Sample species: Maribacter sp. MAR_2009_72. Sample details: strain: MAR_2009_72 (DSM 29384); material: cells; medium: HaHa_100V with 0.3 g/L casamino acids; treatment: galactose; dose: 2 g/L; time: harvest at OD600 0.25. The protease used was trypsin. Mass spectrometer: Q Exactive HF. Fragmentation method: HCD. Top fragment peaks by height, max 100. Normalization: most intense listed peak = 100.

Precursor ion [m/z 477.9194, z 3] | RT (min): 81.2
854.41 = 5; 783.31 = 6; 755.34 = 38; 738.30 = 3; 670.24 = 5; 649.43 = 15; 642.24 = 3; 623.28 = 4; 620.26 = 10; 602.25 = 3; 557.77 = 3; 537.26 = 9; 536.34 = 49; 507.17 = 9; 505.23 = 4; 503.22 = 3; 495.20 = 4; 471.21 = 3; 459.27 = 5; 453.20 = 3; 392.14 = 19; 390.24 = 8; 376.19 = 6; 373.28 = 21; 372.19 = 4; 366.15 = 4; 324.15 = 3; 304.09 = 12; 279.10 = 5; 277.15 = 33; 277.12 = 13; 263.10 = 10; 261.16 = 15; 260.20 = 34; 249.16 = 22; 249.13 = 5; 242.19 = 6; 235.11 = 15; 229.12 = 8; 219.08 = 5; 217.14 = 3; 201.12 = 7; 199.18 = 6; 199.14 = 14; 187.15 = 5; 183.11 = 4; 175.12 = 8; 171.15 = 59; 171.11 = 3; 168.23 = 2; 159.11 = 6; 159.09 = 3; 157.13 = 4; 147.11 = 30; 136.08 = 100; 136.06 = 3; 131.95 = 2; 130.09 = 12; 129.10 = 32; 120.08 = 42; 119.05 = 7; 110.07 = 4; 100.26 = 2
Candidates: {"IDFEDYLYLLK": 0.99}
Modified residues: none
Formula: C70H102N12O20
Monoisotopic mass: 1430.7333 Da
Precursor error: +2.1 ppm
Explained intensity: 65%
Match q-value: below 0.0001
From protein: Uncharacterized conserved protein, tellurite resistance protein B (TerB) family (SAMN05192540_1500, A0A1H4M2X3)
Position in protein: 129-139
Identified fragments: {"imm F": 120.08, "y1-H2O": 129.10, "y1-NH3": 130.09, "imm Y": 136.08, "y1": 147.11, "y3²⁺": 187.15, "a2": 201.12, "b2": 229.12, "internal DF-CO": 235.11, "y2-H2O": 242.19, "internal FE-CO": 249.13, "internal YL-CO": 249.16, "y2": 260.20, "internal DF": 263.10, "internal FE": 277.12, "internal YL": 277.15, "internal DY": 279.10, "y3": 373.28, "b3": 376.19, "internal LYL": 390.24, "b4": 505.23, "internal DFED": 507.17, "y4": 536.34, "b5-H2O": 602.25, "b5": 620.26, "y5": 649.43, "b6": 783.31}